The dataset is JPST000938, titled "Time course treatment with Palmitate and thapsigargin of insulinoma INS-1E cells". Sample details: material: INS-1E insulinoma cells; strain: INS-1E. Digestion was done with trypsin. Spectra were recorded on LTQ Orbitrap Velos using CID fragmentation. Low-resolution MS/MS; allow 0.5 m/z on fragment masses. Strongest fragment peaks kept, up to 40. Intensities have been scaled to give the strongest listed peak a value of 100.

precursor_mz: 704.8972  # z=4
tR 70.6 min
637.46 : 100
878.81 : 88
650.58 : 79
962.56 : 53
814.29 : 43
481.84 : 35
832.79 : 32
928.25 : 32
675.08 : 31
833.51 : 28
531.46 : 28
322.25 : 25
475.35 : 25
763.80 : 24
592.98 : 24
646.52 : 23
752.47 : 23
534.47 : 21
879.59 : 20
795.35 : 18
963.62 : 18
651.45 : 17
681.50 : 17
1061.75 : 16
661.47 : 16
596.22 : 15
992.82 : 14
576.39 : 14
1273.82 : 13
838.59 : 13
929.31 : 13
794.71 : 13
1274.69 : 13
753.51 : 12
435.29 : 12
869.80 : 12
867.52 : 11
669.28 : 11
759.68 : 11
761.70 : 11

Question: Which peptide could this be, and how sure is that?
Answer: [iTRAQ8plex]-GLTEQEVETILDK[iTRAQ8plex]AM[Oxidation]VLFR (0.99)

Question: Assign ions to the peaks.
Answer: 322.25 (y2), 435.29 (y3), 475.35 (b2), 481.84 (b6++), 531.46 (b7++), 534.47 (y4), 576.39 (b3), 592.98 (y7++), 637.46 (b9-H2O++), 646.52 (b9++), 650.58 (y8++), 681.50 (y5), 752.47 (y6), 753.51 (y6 isotope), 759.68 (b11++), 763.80 (y10++), 814.29 (y11++), 833.51 (b5), 878.81 (y12++), 928.25 (y13++), 962.56 (b6), 963.62 (b6 isotope), 992.82 (y14++), 1061.75 (b7)

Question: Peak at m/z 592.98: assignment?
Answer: mz=592.98; ion=y7++; description=the last 7 residues (KAMVLFR), charge 2+

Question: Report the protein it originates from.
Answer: Cullin-3 (Cul3, B5DF89, Rattus norvegicus), residues 402 to 420.